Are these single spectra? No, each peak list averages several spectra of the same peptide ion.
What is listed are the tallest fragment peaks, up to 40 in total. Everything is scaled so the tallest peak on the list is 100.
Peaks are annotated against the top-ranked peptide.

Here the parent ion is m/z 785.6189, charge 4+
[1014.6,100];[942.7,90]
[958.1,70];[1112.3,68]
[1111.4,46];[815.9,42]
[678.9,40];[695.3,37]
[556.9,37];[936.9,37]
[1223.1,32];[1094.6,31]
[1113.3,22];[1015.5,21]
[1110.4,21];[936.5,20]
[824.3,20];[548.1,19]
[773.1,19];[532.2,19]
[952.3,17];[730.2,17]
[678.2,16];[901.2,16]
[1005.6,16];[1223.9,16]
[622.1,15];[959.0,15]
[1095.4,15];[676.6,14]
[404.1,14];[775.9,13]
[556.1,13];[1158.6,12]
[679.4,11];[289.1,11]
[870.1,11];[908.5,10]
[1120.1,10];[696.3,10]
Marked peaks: [(289.1, "y2"), (404.1, "y3"), (532.2, "y4"), (695.3, "y5"), (824.3, "y6"), (952.3, "y7"), (1112.3, "y8"), (556.9, "y8++"), (1120.1, "y18++"), (942.7, "y23+++"), (773.1, "b7"), (901.2, "b8"), (908.5, "b16++"), (958.1, "b17++"), (1014.6, "b18++"), (1094.6, "b19++"), (1158.6, "b20++"), (1223.1, "b21++"), (678.2, "y5-NH3"), (1005.6, "b18-H2O++"), (696.3, "y5 iso1"), (1113.3, "y8 iso1")]
Putative peptide: VSQPDFVQPYQRPASDVIC(cam)QEYQDNR (confidence 90%)
PTMs: carbamidomethylation on C19
Chemical formula: C135H203N39O46S
Calculated monoisotopic mass: 3138.4465 Da
Explained intensity: 64%
Bond coverage: 12 of 25
Source protein: Albumin (ALB, P19121)
Location: 134-159
Species: Gallus gallus
Stretches of unproven order: V1-Q3, P4-V7, P9-D16, N25-R26

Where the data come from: Species: Gallus gallus. How were the ions fragmented? By CID. Fragment masses are of low resolution, good to about 0.5 m/z.